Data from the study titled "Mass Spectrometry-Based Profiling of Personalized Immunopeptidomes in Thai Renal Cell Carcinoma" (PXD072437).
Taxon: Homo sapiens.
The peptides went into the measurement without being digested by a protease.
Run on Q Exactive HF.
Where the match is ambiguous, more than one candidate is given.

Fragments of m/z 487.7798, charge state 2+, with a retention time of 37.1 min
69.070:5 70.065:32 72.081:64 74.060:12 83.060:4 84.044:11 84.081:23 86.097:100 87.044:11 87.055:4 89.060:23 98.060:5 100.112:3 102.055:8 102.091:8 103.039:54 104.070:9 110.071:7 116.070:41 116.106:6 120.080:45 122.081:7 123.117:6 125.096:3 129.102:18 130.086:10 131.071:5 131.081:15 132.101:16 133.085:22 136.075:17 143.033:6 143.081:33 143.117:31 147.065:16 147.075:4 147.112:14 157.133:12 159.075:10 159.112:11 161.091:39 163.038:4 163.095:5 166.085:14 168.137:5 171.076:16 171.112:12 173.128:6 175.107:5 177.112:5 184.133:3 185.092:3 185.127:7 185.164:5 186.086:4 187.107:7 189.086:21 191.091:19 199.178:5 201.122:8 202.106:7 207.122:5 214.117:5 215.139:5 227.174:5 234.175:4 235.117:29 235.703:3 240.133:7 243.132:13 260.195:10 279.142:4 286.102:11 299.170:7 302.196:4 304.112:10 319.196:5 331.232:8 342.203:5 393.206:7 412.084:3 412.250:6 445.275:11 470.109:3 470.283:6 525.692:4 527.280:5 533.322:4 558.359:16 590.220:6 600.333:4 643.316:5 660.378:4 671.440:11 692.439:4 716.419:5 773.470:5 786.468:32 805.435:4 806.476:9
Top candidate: STDLLNALK (99%)
PTMs: none
Calculated monoisotopic mass: 973.5444 Da
Bond coverage: 7 of 8
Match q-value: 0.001
Measured neutral mass: 973.545 Da
Peak annotations:
* 74.060 = immonium T
* 84.081 = immonium K-NH3
* 86.097 = immonium L/I
* 87.055 = immonium N
* 129.102 = y1-H2O
* 130.086 = y1-NH3
* 147.112 = y1
* 161.091 = a2
* 171.076 = b2-H2O
* 189.086 = b2
* 260.195 = y2
* 286.102 = b3-H2O
* 299.170 = internal LNA
* 304.112 = b3
* 331.232 = y3
* 342.203 = internal DLL
* 412.250 = internal LLNA
* 445.275 = y4
* 558.359 = y5
* 671.440 = y6
* 786.468 = y7